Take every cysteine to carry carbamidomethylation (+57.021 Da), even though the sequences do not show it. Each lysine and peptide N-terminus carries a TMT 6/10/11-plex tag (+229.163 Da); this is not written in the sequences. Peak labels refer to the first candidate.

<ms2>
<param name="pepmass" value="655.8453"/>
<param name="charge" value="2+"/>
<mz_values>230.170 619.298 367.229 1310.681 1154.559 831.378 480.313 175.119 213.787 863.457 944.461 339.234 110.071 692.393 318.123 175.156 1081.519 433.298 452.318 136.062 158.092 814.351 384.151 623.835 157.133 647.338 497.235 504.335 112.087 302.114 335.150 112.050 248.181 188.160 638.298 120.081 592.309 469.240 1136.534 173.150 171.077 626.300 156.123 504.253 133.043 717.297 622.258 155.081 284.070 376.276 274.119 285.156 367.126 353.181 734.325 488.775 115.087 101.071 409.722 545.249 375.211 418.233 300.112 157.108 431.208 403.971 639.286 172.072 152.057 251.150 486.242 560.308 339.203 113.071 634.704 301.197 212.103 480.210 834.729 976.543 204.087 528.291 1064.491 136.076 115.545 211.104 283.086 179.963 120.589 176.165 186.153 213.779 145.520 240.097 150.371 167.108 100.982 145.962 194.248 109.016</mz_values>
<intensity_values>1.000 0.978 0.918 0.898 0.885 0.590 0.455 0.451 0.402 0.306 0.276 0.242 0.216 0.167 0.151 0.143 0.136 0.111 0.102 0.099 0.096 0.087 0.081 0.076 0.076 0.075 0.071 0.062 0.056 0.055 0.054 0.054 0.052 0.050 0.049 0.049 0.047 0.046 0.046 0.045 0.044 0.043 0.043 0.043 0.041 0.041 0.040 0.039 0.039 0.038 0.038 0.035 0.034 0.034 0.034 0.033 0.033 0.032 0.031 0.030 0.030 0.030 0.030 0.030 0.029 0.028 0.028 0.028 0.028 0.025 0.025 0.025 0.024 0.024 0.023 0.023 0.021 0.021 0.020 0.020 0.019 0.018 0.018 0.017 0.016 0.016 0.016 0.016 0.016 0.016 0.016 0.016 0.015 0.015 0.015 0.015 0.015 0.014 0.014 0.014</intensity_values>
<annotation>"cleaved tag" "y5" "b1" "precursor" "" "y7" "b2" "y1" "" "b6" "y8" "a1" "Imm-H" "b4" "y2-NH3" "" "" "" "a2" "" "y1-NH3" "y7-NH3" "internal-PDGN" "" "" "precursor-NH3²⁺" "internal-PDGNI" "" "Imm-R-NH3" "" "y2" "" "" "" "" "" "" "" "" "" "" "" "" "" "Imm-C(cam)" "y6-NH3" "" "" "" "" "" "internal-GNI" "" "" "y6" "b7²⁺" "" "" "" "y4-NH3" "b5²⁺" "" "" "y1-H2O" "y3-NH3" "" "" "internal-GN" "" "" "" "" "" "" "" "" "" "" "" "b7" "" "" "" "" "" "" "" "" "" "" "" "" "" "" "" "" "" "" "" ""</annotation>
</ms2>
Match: HLPDGNICR
Conf.: confident
Alternative assignments: none in contention
Formula: C52[13C]4H92N17[15N]O16S; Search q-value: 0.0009; Species: Homo sapiens; Measured neutral mass: 1309.676 Da

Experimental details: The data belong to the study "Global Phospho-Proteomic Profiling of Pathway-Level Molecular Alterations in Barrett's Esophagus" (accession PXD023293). The sample was prepared from Homo sapiens. The sample: material: esophageal biopsy; multiplexed: Barrett's esophagus, paired adjacent normal and non-Barrett's control biopsies. The digestion used trypsin. Spectrometer: Q Exactive HF-X. The software merged each recognised isotope cluster into one peak at charge 1.